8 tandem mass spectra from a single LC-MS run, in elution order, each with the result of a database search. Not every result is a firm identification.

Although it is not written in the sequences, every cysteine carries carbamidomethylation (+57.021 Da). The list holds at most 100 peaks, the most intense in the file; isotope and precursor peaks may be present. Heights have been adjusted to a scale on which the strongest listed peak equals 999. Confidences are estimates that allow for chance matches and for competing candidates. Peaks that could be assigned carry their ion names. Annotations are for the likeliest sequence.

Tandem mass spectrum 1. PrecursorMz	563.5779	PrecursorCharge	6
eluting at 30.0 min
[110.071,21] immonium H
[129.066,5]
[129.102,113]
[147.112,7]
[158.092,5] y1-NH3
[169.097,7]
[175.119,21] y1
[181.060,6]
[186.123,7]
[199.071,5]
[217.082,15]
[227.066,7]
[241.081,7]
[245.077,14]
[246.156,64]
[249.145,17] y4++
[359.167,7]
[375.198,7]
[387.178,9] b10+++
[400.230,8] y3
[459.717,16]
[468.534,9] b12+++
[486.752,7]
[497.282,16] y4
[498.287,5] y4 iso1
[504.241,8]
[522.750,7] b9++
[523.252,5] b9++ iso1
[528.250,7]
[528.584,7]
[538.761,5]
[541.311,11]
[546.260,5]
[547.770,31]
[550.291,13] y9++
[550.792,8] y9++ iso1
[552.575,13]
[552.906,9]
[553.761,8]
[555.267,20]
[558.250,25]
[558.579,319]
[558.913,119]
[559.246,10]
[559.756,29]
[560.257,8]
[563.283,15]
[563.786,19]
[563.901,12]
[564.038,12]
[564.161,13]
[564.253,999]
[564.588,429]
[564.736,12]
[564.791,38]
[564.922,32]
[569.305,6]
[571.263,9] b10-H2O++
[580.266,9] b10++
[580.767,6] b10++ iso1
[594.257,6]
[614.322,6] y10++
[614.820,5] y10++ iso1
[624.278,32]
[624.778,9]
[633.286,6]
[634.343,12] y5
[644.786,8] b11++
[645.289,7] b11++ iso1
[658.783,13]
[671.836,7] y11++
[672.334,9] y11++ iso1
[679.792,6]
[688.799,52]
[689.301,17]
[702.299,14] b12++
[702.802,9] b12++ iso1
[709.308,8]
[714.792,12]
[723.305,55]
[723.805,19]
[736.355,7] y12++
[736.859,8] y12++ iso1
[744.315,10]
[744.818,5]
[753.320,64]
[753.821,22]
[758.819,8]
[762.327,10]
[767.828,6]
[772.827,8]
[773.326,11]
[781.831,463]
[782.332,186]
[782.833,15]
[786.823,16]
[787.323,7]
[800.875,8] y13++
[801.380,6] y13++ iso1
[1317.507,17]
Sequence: RPSHGKHEDDEDEDEEEDQPRPDHPPQR
Confidence in the match: probable
Next best: none close
Chemical formula: C136H202N46O56; Calculated mass: 3375.4373 Da; Precursor error: -4.0 ppm; Bond coverage: 13 of 27

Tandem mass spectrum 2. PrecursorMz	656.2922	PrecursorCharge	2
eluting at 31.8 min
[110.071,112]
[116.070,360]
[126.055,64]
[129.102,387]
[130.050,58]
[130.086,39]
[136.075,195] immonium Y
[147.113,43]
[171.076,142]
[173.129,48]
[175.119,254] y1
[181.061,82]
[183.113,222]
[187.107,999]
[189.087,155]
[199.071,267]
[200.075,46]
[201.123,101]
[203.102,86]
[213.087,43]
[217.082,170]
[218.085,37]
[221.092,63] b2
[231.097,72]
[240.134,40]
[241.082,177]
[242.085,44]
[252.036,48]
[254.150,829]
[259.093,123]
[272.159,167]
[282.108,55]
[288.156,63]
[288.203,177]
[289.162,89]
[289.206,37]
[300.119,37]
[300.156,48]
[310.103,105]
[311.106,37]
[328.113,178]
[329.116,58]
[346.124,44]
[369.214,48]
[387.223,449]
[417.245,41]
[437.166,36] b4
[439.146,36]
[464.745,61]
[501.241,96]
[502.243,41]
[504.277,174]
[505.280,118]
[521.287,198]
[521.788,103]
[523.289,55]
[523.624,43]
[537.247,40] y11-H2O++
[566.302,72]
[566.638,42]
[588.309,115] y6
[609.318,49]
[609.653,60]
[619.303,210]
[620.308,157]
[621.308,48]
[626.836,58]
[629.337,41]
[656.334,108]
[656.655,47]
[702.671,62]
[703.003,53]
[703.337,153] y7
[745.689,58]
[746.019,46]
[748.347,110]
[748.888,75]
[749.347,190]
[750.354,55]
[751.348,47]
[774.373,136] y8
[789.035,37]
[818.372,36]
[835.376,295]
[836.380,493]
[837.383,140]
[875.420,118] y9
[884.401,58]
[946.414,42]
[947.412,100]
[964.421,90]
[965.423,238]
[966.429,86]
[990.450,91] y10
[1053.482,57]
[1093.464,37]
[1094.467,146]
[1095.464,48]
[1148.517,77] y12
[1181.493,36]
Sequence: YGTDTADTGTGPR
Confidence in the match: probable
Next best: none close
Chemical formula: C53H82N16O23; Calculated mass: 1310.5739 Da; Precursor error: -3.1 ppm; Bond coverage: 8 of 12; Cleavage: one end was not made by the enzyme

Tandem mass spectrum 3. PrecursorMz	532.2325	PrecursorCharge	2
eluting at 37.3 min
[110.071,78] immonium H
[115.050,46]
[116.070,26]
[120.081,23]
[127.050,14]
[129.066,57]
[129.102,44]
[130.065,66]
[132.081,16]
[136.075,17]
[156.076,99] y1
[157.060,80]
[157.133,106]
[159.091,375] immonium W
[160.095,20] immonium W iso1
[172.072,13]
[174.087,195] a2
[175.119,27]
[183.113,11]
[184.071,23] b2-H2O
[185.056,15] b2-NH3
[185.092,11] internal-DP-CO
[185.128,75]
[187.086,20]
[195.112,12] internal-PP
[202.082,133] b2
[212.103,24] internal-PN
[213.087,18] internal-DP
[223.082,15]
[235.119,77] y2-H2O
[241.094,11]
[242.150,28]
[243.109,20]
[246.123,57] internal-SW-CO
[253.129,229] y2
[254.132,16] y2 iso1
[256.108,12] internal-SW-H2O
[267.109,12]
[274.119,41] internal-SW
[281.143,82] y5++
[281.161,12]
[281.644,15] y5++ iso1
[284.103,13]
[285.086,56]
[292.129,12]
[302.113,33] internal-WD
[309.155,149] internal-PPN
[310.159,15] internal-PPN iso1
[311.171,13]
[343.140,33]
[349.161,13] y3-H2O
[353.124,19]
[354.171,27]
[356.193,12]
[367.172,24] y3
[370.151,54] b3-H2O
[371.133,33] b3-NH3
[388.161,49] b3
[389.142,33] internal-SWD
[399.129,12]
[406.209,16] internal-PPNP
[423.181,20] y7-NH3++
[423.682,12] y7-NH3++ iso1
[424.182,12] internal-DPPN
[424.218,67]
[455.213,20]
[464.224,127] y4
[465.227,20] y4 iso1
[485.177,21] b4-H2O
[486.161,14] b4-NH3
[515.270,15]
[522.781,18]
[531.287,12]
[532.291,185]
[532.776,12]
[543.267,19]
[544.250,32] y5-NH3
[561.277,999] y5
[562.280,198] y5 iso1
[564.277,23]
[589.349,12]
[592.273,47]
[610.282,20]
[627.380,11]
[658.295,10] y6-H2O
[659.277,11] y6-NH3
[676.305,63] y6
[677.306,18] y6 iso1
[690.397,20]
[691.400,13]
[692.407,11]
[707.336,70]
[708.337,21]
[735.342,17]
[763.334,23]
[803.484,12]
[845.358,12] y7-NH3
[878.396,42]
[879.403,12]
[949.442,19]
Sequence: NSWDPPNPH
Confidence in the match: secure
Next best: none close
Chemical formula: C47H62N14O15; Calculated mass: 1062.4519 Da; Precursor error: -1.4 ppm; Bond coverage: 7 of 8; Cleavage: one end was not made by the enzyme

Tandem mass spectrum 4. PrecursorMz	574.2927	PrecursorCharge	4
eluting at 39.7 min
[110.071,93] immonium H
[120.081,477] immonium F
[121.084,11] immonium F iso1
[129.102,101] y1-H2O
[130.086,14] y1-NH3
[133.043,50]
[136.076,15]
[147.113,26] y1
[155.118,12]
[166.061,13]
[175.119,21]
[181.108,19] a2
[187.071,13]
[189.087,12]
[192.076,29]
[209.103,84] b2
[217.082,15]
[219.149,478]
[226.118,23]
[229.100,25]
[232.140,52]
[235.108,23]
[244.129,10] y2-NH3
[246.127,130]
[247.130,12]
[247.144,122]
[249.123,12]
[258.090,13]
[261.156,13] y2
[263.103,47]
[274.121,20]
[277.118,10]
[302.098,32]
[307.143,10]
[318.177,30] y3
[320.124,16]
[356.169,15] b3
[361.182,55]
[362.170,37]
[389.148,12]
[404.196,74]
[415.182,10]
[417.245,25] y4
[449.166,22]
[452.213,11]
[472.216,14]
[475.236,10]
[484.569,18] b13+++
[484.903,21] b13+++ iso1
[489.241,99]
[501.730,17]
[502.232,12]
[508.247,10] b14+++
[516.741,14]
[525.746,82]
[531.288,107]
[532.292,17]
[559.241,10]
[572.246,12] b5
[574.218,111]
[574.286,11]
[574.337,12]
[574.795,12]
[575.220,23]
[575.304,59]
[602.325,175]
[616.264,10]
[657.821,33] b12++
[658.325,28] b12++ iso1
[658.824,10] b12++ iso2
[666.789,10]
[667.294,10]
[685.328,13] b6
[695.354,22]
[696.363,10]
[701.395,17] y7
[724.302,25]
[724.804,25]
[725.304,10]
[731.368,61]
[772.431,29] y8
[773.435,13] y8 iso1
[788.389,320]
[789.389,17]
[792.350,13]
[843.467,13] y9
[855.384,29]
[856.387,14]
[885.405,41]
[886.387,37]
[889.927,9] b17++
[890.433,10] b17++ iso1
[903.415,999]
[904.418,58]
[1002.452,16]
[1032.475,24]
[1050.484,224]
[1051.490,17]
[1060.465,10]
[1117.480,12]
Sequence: AHFESLADKVTDHAAANVVGNK
Confidence in the match: secure
Next best: none close
Chemical formula: C99H156N30O33; Calculated mass: 2293.1451 Da; Precursor error: -1.5 ppm; Bond coverage: 13 of 21; Cleavage: one end was not made by the enzyme

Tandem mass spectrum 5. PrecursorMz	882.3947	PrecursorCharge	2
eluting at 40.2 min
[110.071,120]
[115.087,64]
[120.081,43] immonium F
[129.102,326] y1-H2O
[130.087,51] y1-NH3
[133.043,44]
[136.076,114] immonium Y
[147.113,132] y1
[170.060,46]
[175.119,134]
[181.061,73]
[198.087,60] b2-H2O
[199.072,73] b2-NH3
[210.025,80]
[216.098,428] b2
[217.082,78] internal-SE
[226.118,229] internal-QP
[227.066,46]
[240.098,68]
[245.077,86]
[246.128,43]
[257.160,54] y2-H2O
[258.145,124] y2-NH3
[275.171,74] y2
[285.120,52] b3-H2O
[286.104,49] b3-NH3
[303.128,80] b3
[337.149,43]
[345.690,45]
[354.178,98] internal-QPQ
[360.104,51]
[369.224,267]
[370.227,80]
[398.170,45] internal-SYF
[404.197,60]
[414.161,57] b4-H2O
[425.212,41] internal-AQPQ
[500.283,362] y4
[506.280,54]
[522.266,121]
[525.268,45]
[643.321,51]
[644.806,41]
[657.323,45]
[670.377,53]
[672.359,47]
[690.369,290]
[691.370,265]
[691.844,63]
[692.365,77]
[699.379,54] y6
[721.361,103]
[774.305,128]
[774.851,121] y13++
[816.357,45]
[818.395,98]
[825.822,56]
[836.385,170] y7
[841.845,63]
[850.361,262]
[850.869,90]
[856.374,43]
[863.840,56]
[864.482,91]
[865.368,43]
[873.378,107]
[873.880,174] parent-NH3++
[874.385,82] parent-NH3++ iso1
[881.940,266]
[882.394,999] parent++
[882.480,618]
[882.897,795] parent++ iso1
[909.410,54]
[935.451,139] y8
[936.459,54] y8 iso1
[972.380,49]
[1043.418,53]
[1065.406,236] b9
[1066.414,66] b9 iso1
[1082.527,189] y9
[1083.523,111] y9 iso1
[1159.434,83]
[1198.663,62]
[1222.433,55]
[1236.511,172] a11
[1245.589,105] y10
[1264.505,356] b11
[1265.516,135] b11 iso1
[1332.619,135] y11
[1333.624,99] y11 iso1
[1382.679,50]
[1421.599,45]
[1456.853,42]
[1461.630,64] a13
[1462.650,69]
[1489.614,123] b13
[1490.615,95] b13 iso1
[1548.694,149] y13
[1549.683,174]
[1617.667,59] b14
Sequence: SQSESYFVDAQPQQK, carrying a sodium ion in place of a proton (+21.982 Da) at an undetermined site
Confidence in the match: probable
Next best: none close

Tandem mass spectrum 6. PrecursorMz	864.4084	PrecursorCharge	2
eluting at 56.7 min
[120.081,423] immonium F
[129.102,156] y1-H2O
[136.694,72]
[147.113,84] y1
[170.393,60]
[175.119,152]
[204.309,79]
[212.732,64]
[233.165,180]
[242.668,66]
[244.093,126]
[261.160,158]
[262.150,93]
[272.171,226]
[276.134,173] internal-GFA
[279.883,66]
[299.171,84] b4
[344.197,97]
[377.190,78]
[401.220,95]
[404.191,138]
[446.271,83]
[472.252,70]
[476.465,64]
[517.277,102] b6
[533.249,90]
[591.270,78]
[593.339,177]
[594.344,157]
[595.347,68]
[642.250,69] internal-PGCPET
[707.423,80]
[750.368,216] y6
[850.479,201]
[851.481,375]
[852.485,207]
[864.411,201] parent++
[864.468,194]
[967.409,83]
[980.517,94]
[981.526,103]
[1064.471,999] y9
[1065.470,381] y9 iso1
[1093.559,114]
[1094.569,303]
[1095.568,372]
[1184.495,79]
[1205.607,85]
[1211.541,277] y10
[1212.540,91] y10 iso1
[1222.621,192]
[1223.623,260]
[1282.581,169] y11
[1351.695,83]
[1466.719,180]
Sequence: GAIGFAFPGCPETFEK
Confidence in the match: probable
Next best: none close
Chemical formula: C80H114N18O23S; Calculated mass: 1726.8025 Da; Precursor error: -0.1 ppm; Bond coverage: 6 of 15

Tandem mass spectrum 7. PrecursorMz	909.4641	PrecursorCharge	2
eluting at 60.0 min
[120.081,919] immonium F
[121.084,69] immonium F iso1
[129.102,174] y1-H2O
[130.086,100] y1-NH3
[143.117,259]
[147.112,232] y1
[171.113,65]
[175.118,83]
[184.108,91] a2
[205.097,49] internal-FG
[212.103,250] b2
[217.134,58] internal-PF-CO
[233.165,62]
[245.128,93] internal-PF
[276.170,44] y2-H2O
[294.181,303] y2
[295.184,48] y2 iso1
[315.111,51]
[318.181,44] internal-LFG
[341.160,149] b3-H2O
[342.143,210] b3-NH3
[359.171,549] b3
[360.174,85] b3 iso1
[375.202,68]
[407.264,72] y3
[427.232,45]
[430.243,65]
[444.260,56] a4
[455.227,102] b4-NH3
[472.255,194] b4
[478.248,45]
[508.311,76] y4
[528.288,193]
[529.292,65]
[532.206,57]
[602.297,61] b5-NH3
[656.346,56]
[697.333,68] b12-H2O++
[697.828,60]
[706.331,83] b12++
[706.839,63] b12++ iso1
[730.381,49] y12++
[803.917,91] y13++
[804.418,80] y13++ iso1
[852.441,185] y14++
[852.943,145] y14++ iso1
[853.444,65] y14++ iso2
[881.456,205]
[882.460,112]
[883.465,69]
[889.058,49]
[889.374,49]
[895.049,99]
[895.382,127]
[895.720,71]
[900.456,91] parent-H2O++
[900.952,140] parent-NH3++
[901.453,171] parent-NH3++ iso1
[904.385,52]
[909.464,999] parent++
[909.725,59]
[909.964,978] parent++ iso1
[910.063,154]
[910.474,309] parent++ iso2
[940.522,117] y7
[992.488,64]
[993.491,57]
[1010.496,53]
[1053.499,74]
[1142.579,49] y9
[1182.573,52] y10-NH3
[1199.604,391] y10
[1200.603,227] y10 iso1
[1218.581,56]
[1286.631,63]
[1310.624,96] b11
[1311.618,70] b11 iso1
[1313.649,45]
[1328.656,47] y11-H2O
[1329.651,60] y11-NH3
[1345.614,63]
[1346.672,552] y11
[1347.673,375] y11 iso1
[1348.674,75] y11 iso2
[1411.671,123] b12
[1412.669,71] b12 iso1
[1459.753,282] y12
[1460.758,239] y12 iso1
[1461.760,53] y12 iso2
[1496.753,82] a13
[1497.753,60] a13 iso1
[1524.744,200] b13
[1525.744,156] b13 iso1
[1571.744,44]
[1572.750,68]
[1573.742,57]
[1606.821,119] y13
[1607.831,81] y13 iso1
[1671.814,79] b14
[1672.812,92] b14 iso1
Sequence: NPFLFGSN(deam)RFETLFK
Confidence in the match: secure
Next best: none close
Chemical formula: C87H124N20O23; Calculated mass: 1816.9148 Da; Precursor error: -0.6 ppm; Bond coverage: 11 of 14

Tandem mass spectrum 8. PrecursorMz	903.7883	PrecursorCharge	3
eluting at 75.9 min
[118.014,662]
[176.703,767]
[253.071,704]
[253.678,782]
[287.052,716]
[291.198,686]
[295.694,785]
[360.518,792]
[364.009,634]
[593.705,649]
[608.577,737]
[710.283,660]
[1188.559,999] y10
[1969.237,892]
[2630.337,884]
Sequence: IIVHSDSEELQLGVDESYTLM(ox)VSK via the M+1 peak
Confidence in the match: outside chance
Next best: none close

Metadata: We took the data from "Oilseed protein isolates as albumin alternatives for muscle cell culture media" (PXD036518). Sample details: organism: Glycine max; material: soybean protein isolate; extract: alkaline extraction, acid precipitation, soluble at pH 7.2, ultrafiltration 3 kDa. The proteins had been digested by trypsin. Data were collected with HCD fragmentation on Orbitrap Exploris 480.